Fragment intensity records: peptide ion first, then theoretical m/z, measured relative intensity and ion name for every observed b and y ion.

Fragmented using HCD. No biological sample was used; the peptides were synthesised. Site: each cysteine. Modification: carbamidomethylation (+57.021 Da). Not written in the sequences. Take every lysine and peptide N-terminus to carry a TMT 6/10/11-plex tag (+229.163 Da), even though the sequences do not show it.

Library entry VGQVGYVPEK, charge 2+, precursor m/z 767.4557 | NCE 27
1205.673 -> 19 (y9+)
1158.636 -> 10 (b9+)
1148.651 -> 2 (y8+)
1020.593 -> 13 (y7+)
932.540 -> 53 (b7+)
921.524 -> 32 (y6+)
864.503 -> 7 (y5+)
833.472 -> 30 (b6+)
701.440 -> 20 (y4+)
670.409 -> 12 (b5+)
613.387 -> 25 (b4+)
602.371 -> 100 (y3+)
514.319 -> 28 (b3+)
505.318 -> 2 (y2+)
386.260 -> 8 (b2+)
376.276 -> 27 (y1+)
329.239 -> 27 (b1+)

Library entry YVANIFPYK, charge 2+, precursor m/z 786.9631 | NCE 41
1180.693 -> 1 (y8+)
1081.624 -> 3 (y7+)
1010.587 -> 3 (y6+)
937.534 -> 11 (b6+)
896.544 -> 3 (y5+)
790.466 -> 30 (b5+)
783.460 -> 28 (y4+)
677.382 -> 100 (b4+)
636.392 -> 89 (y3+)
563.339 -> 40 (b3+)
539.339 -> 14 (y2+)
492.302 -> 47 (b2+)
393.234 -> 86 (b1+)
392.234 -> 5 (y4++)
376.276 -> 48 (y1+)

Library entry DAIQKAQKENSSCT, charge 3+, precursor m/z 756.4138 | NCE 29
1253.599 -> 21 (y9+)
1182.562 -> 21 (y8+)
994.573 -> 21 (b12++)
962.022 -> 100 (y13++)
951.057 -> 18 (b11++)
869.962 -> 47 (y11++)
850.519 -> 24 (b9++)
805.932 -> 32 (y10++)
785.998 -> 24 (b8++)
657.377 -> 32 (b4+)
607.369 -> 53 (b7++)
543.340 -> 47 (b6++)
529.318 -> 44 (b3+)
507.821 -> 76 (b5++)
416.234 -> 29 (b2+)
345.197 -> 88 (b1+)
280.096 -> 29 (y2+)

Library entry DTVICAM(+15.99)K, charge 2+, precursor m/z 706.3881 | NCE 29
1067.579 -> 22 (y7+)
966.531 -> 15 (y6+)
889.465 -> 25 (b6+)
867.463 -> 55 (y5+)
818.428 -> 37 (b5+)
754.379 -> 69 (y4+)
658.397 -> 100 (b4+)
594.348 -> 27 (y3+)
545.313 -> 96 (b3+)
523.311 -> 21 (y2+)
446.245 -> 43 (b2+)
376.276 -> 45 (y1+)
345.197 -> 78 (b1+)

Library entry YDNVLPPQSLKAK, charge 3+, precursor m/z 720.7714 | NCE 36
1439.935 -> 3 (y9+)
1326.851 -> 36 (y8+)
1229.798 -> 23 (y7+)
1156.620 -> 2 (b8+)
1132.745 -> 4 (y6+)
1004.687 -> 11 (y5+)
931.509 -> 2 (b6+)
917.655 -> 5 (y4+)
893.019 -> 3 (b12++)
884.540 -> 2 (y12++)
857.501 -> 6 (b11++)
834.456 -> 66 (b5+)
827.027 -> 4 (y11++)
804.571 -> 9 (y3+)
770.005 -> 1 (y10++)
721.372 -> 87 (b4+)
663.929 -> 100 (y8++)
622.303 -> 37 (b3+)
615.403 -> 20 (y7++)
566.876 -> 3 (y6++)
508.260 -> 25 (b2+)
502.847 -> 7 (y5++)
459.331 -> 4 (y4++)
447.313 -> 13 (y2+)
402.789 -> 5 (y3++)
393.234 -> 8 (b1+)
376.276 -> 12 (y1+)

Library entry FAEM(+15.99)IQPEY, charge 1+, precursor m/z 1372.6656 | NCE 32
1191.592 -> 8 (b8+)
965.496 -> 61 (b6+)
837.438 -> 44 (b5+)
724.354 -> 75 (b4+)
577.318 -> 100 (b3+)
536.235 -> 2 (y4+)
448.276 -> 27 (b2+)
408.177 -> 12 (y3+)
377.239 -> 32 (b1+)
311.124 -> 3 (y2+)

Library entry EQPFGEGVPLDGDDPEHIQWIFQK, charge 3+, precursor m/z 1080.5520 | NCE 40
1685.786 -> 9 (b14+)
1570.759 -> 7 (b13+)
1398.710 -> 15 (b11+)
1328.768 -> 7 (y8+)
1283.683 -> 5 (b10+)
1191.709 -> 13 (y7+)
1078.625 -> 36 (y6+)
1073.547 -> 74 (b8+)
974.478 -> 97 (b7+)
950.566 -> 43 (y5+)
917.457 -> 45 (b6+)
788.414 -> 24 (b5+)
764.487 -> 40 (y4+)
731.393 -> 24 (b4+)
651.403 -> 91 (y3+)
584.324 -> 12 (b3+)
504.334 -> 46 (y2+)
487.271 -> 100 (b2+)
376.276 -> 69 (y1+)
359.213 -> 65 (b1+)

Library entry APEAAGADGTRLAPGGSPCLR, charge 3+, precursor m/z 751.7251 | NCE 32
1040.028 -> 9 (b20++)
1027.535 -> 15 (y10+)
983.486 -> 4 (b19++)
976.984 -> 50 (y20++)
969.484 -> 5 (b9+)
928.458 -> 3 (y19++)
914.451 -> 19 (y9+)
912.462 -> 28 (b8+)
863.936 -> 13 (y18++)
854.944 -> 14 (b17++)
843.414 -> 42 (y8+)
828.418 -> 5 (y17++)
811.428 -> 5 (b16++)
797.435 -> 9 (b7+)
792.899 -> 5 (y16++)
746.361 -> 9 (y7+)
728.870 -> 2 (y14++)
726.398 -> 9 (b6+)
705.881 -> 9 (b13++)
671.356 -> 100 (y13++)
670.362 -> 5 (b12++)
669.377 -> 6 (b5+)
632.318 -> 3 (y5+)
613.820 -> 6 (b11++)
598.340 -> 11 (b4+)
545.286 -> 5 (y4+)
527.303 -> 8 (b3+)
422.211 -> 6 (y8++)
301.207 -> 39 (b1+)
288.203 -> 2 (y2+)
175.119 -> 19 (y1+)

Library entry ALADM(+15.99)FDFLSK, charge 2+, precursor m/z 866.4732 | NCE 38
1156.555 -> 1 (b8+)
1132.591 -> 1 (y7+)
1009.486 -> 4 (b7+)
985.556 -> 7 (y6+)
838.487 -> 9 (y5+)
747.391 -> 2 (b5+)
723.460 -> 34 (y4+)
600.355 -> 66 (b4+)
576.392 -> 16 (y3+)
485.328 -> 29 (b3+)
463.308 -> 50 (y2+)
414.291 -> 57 (b2+)
376.276 -> 44 (y1+)
301.207 -> 100 (b1+)

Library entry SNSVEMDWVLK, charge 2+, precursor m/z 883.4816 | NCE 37
1449.761 -> 2 (y10+)
1390.687 -> 8 (b10+)
1335.718 -> 4 (y9+)
1277.603 -> 20 (b9+)
1248.686 -> 4 (y8+)
1178.535 -> 26 (b8+)
1149.618 -> 11 (y7+)
1020.575 -> 10 (y6+)
992.456 -> 100 (b7+)
889.534 -> 10 (y5+)
877.429 -> 10 (b6+)
774.508 -> 42 (y4+)
746.388 -> 38 (b5+)
617.346 -> 24 (b4+)
588.428 -> 17 (y3+)
518.277 -> 33 (b3+)
489.360 -> 49 (y2+)
431.245 -> 19 (b2+)
376.276 -> 63 (y1+)
317.202 -> 16 (b1+)

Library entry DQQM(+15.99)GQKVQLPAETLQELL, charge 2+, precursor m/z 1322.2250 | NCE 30
1630.899 -> 26 (b10+)
1517.815 -> 10 (b9+)
1389.756 -> 14 (b8+)
1256.678 -> 83 (b18++)
1254.694 -> 5 (y11+)
1200.136 -> 100 (b17++)
1135.614 -> 50 (b16++)
1126.635 -> 12 (y10+)
1071.585 -> 33 (b15++)
1015.043 -> 29 (b14++)
1013.551 -> 48 (y9+)
964.519 -> 33 (b13++)
933.430 -> 7 (b6+)
899.998 -> 12 (b12++)
864.479 -> 7 (b11++)
815.953 -> 45 (b10++)
759.411 -> 12 (b9++)
748.350 -> 5 (b4+)
601.314 -> 7 (b3+)
502.287 -> 5 (y4+)
473.256 -> 5 (b2+)
345.197 -> 29 (b1+)

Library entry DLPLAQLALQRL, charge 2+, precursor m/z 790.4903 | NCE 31
1292.778 -> 1 (b10+)
1235.783 -> 18 (y11+)
1164.719 -> 5 (b9+)
1122.699 -> 53 (y10+)
1051.635 -> 8 (b8+)
1025.647 -> 4 (y9+)
980.598 -> 7 (b7+)
912.562 -> 8 (y8+)
867.514 -> 12 (b6+)
841.525 -> 7 (y7+)
739.455 -> 13 (b5+)
724.943 -> 28 (b11++)
713.467 -> 7 (y6+)
668.418 -> 15 (b4+)
618.395 -> 3 (y11++)
600.383 -> 9 (y5+)
561.853 -> 4 (y10++)
555.334 -> 5 (b3+)
529.346 -> 5 (y4+)
458.281 -> 99 (b2+)
416.262 -> 6 (y3+)
345.197 -> 100 (b1+)
288.203 -> 6 (y2+)

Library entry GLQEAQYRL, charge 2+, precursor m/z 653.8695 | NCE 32
1020.547 -> 9 (y8+)
1019.536 -> 18 (b7+)
907.463 -> 18 (y7+)
856.473 -> 64 (b6+)
779.405 -> 9 (y6+)
728.414 -> 45 (b5+)
657.377 -> 91 (b4+)
650.362 -> 64 (y5+)
588.322 -> 100 (b8++)
528.334 -> 36 (b3+)
400.276 -> 27 (b2+)
288.203 -> 9 (y2+)
287.192 -> 18 (b1+)

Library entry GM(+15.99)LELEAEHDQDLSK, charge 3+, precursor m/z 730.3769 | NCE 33
1400.686 -> 1 (y10+)
1271.643 -> 2 (y9+)
1200.606 -> 4 (y8+)
1118.560 -> 33 (b8+)
1071.563 -> 15 (y7+)
989.518 -> 18 (b7+)
951.969 -> 2 (y14++)
934.504 -> 85 (y6+)
918.480 -> 24 (b6+)
907.427 -> 2 (b14++)
878.452 -> 5 (y13++)
863.911 -> 6 (b13++)
821.910 -> 3 (y12++)
819.477 -> 65 (y5+)
807.369 -> 39 (b12++)
789.438 -> 16 (b5+)
757.388 -> 10 (y11++)
749.856 -> 17 (b11++)
700.846 -> 5 (y10++)
691.419 -> 68 (y4+)
685.827 -> 59 (b10++)
676.354 -> 32 (b4+)
636.325 -> 22 (y9++)
628.313 -> 25 (b9++)
600.807 -> 12 (y8++)
576.392 -> 89 (y3+)
547.311 -> 7 (b3+)
536.285 -> 100 (y7++)
463.308 -> 92 (y2+)
434.227 -> 7 (b2+)
376.276 -> 40 (y1+)
287.192 -> 5 (b1+)